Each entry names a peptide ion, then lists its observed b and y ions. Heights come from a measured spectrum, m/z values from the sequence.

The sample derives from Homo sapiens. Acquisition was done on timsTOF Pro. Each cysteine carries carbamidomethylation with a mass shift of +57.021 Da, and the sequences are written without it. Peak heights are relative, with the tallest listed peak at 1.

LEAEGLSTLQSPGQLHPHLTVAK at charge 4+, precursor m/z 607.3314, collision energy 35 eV
[243.134]=0.89 b2
[500.235]=0.71 b5
[600.846]=1.00 y11++
[613.319]=0.50 b6
[649.372]=0.59 y12++
[765.462]=0.44 y7
[914.483]=0.55 b9
[1015.605]=0.08 y9

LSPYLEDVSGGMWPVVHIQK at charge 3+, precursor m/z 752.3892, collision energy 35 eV
[410.756]=0.99 y7++
[624.383]=0.62 y5
[626.337]=0.48 y11++
[703.366]=0.62 b6
[723.451]=0.97 y6
[818.393]=0.70 b7
[820.504]=0.77 y7
[897.964]=1.00 y16++
[979.496]=0.50 y17++
[1028.022]=0.90 y18++
[1118.536]=0.29 b11
[1194.645]=0.07 y10
[1251.667]=0.53 y11

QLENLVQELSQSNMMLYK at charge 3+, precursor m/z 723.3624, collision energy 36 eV
[310.176]=0.50 y2
[423.260]=0.39 y3
[554.301]=0.50 y4
[598.320]=0.75 b5
[685.341]=0.52 y5
[697.388]=0.94 b6
[736.350]=0.53 y12++
[799.384]=0.57 y6
[825.446]=0.38 b7
[886.416]=0.48 y7
[954.489]=0.23 b8
[1014.475]=0.50 y8
[1101.507]=1.00 y9
[1214.591]=0.10 y10

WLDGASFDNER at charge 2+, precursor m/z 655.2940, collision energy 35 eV
[300.171]=0.68 b2
[304.162]=0.78 y2
[415.198]=0.26 b3
[418.204]=0.73 y3
[533.231]=0.56 y4
[543.256]=0.57 b5
[680.300]=0.67 y5
[767.332]=0.93 y6
[838.369]=0.60 y7
[895.390]=0.51 y8
[1010.417]=1.00 y9
[1123.501]=0.28 y10

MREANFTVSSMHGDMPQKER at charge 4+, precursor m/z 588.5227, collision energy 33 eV
[417.191]=0.61 b3
[432.257]=0.54 y3
[488.229]=0.68 b4
[549.261]=0.49 y9++
[602.271]=0.49 b5
[614.782]=0.66 y10++
[657.368]=0.55 y5
[658.298]=1.00 y11++
[701.814]=0.52 y12++
[749.340]=0.44 b6
[751.348]=0.81 y13++
[788.408]=0.45 y6
[801.872]=0.72 y14++
[903.435]=0.76 y7
[960.457]=0.45 y8
[1036.488]=0.43 b9
[1097.516]=0.54 y9
[1228.556]=0.61 y10

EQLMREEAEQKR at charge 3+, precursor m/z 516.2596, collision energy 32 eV
[431.272]=0.60 y3
[523.273]=1.00 y8++
[560.315]=0.68 y4
[588.793]=0.18 y9++
[631.352]=0.54 y5
[645.335]=0.87 y10++
[787.377]=0.70 b6
[889.437]=0.67 y7
[987.456]=0.43 b8

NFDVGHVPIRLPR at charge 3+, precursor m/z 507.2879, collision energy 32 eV
[376.250]=0.74 y6++
[425.785]=0.97 y7++
[494.314]=1.00 y8++
[522.825]=0.43 y9++
[572.359]=0.86 y10++
[629.873]=0.96 y11++
[751.494]=0.56 y6
[987.621]=0.31 y8

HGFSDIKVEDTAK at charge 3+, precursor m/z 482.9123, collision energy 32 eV
[319.198]=0.34 y3
[342.156]=0.28 b3
[429.188]=0.39 b4
[544.215]=0.47 b5
[563.267]=0.43 y5
[657.299]=0.05 b6
[662.336]=1.00 y6
[790.430]=0.28 y7

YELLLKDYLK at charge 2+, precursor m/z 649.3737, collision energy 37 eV
[293.113]=1.00 b2
[406.197]=0.46 b3
[423.260]=0.52 y3
[519.281]=0.60 b4
[538.287]=0.50 y4
[632.365]=0.44 b5
[666.382]=0.66 y5
[779.466]=0.28 y6
[875.487]=0.26 b7
[892.550]=0.55 y7
[1005.634]=0.18 y8
[1038.551]=0.54 b8